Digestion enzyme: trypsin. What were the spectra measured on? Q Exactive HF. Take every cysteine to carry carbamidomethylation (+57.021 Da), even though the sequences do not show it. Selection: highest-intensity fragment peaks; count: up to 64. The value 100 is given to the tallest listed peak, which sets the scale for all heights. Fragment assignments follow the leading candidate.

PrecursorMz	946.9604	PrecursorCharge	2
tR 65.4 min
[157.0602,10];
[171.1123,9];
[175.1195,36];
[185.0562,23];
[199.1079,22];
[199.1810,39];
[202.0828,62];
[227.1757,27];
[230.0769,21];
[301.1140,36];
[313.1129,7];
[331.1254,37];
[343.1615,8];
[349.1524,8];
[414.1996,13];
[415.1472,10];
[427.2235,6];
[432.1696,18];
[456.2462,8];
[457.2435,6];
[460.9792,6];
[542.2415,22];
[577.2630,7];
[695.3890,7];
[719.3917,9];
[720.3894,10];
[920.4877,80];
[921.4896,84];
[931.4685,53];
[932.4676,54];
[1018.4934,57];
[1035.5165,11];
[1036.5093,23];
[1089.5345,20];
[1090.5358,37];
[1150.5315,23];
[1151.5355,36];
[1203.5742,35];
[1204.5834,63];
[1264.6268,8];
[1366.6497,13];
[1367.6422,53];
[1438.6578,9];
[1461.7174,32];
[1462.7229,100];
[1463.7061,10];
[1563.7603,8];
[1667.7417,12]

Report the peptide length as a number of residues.
The peptide is 18 residues long.

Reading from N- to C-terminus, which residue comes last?
Arginine (R).

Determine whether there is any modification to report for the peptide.
The answer is no.

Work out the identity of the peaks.
y1 175.12
y7 719.39
y9 931.47
y10 1018.49
y11 1089.53
y12 1203.57
y13 1366.65
b2 227.18
b4 456.25
a2 199.18
internal NDA 301.11
internal IND 343.16
internal AYN 349.15
internal INDA 414.20
y9 13C 932.47

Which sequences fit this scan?
IINDAYNASPDSMAAALR (prob. 99%)